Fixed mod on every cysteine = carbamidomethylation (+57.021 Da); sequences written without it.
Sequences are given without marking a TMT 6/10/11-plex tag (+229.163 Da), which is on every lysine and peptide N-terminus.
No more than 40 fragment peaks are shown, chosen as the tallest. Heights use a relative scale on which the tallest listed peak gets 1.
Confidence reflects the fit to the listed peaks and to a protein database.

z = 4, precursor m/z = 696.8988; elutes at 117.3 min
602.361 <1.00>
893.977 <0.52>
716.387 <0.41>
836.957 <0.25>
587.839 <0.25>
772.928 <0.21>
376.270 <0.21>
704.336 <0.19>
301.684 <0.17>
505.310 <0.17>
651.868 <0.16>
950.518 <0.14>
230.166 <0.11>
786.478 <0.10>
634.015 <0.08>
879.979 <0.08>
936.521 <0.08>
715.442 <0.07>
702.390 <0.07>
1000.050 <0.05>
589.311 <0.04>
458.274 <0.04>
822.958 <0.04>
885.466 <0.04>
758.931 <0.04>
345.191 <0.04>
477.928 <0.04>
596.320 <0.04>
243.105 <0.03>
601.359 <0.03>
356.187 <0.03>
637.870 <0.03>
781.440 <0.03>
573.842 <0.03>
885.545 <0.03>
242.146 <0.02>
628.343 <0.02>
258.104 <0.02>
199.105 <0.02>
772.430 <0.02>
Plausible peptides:
  DIMDLKQELQNLVAIPEK [0.99]
Modifications: only the fixed ones
Formula: C116[13C]12H217N26[15N]3O36S
Precursor mass error: -14.9 ppm
Intensity explained: 87%
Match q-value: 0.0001
Measured neutral mass: 2783.566 Da
Residues whose order the peaks leave open: L5-K6
Identified fragments: {"602.361": "y3", "893.977": "b11++", "716.387": "b8++", "836.957": "b10++", "587.839": "b6++", "772.928": "b9++", "376.270": "y1", "704.336": "b4", "301.684": "y3++", "505.310": "y2", "651.868": "b7++", "950.518": "b12++", "230.166": "tag ion", "786.478": "y5", "715.442": "y4", "1000.050": "b13++", "589.311": "b3", "458.274": "b2", "885.466": "b11-NH3++", "345.191": "b1", "243.105": "int(QN)", "356.187": "int(LQN)", "885.545": "y6", "242.146": "int(LQ)", "258.104": "int(QE)"}

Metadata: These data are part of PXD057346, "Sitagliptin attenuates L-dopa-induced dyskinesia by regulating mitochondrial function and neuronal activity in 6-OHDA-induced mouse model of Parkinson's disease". Sample source (organism): Mus musculus. The sample: run type: fraction series; material: striatum; mixed conditions: vehicle + L-dopa and sitagliptin + L-dopa; fraction: fraction 01. Protein cleavage by trypsin. MS/MS on Orbitrap Exploris 240, fragmentation by HCD.